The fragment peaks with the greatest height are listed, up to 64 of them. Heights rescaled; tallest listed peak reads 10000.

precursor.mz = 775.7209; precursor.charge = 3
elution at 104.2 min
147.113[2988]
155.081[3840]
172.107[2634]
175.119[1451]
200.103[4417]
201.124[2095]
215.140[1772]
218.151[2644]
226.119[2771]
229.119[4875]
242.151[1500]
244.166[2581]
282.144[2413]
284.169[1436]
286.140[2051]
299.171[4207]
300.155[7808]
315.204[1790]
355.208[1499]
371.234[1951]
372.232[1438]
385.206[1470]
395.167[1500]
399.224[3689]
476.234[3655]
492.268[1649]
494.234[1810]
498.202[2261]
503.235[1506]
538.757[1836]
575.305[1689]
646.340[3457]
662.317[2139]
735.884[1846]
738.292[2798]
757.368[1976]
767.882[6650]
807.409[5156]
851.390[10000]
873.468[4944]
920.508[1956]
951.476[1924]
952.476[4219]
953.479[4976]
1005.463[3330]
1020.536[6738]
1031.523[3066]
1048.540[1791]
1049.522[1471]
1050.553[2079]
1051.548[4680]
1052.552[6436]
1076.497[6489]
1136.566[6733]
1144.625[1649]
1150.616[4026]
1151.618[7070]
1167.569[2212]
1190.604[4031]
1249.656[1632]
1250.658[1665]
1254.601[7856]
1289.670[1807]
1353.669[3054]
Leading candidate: AADHVEDLPGALST(fo)LSDLHAHK
How sure: 75%
Also possible: AADHVEDLPGALS(fo)TLSDLHAHK (10%)
The fragments leave the site open.
Fragment matches under the best match: 147.113 (y1), 284.169 (y2), 355.208 (y3), 492.268 (y4), 807.409 (y7), 920.508 (y8), 1049.522 (y9), 1136.566 (y10), 1249.656 (y11), 395.167 (b4), 494.234 (b5), 851.390 (b8), 1005.463 (b10), 503.235 (b10++), 1076.497 (b11), 538.757 (b11++), 1031.523 (y9-H2O), 226.119 (internal PGA), 242.151 (internal GAL), 1250.658 (y11 13C)

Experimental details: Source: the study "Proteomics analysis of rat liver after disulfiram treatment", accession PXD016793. In terms of species, the sample is from Rattus norvegicus. Experimental condition: strain: Sprague-Dawley; material: liver; treatment: disulfiram; dose: 100 mg/kg body weight; medium: standard diet; time: 12 weeks. Digest: trypsin. Instrument: Q Exactive; fragmentation: HCD.